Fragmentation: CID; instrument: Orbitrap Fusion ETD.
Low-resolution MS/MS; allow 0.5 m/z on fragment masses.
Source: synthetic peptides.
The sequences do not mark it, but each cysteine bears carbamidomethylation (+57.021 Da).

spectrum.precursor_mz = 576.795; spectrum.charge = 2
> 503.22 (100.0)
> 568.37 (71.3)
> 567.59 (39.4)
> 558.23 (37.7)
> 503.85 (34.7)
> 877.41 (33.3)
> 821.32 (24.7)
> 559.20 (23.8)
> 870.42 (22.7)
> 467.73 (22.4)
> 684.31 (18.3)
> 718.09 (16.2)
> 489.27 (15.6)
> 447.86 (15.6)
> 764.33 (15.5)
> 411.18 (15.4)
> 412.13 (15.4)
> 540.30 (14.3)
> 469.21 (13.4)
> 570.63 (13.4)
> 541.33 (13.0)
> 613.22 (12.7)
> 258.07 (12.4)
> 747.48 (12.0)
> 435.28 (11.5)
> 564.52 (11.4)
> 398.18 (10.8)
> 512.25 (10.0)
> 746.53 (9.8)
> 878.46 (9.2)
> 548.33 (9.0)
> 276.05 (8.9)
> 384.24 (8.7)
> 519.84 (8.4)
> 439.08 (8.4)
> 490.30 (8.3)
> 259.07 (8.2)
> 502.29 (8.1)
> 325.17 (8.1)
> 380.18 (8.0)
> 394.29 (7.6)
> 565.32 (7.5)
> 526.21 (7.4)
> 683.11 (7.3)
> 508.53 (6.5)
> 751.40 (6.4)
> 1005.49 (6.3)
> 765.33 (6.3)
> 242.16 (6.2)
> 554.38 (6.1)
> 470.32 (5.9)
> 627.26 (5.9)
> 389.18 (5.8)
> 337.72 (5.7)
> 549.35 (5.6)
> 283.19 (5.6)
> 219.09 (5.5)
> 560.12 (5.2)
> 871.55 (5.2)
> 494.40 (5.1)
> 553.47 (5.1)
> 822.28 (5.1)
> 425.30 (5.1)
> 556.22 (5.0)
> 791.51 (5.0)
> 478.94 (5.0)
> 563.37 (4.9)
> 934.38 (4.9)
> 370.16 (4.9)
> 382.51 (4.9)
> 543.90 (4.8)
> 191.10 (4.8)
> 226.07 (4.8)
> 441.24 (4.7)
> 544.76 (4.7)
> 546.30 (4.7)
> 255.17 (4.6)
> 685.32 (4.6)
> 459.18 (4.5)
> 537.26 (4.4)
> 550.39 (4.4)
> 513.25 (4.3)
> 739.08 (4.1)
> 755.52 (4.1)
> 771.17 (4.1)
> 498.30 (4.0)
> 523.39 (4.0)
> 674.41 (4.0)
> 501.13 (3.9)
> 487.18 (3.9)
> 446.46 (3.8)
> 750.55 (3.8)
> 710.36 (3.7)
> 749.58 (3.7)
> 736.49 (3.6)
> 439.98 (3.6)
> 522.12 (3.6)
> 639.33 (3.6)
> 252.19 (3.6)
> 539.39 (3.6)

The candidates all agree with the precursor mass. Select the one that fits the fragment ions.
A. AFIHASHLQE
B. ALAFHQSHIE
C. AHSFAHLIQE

Candidate A: AFIHASHLQE.

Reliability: high, 99%
Ions assigned: 191.10 = a2, 219.09 = b2, 258.07 = y2-H2O, 276.05 = y2, 389.18 = y3, 411.18 = y7(2+), 441.24 = a4, 467.73 = y8(2+), 469.21 = b4, 503.22 = b9(2+), 512.25 = a5, 526.21 = y4, 540.30 = b5, 567.59 = p-H2O(2+), 613.22 = y5, 627.26 = b6, 684.31 = y6, 685.32 = y6+i, 764.33 = b7, 765.33 = b7+i, 821.32 = y7, 822.28 = y7+i, 877.41 = b8, 878.46 = b8+i, 934.38 = y8, 1005.49 = b9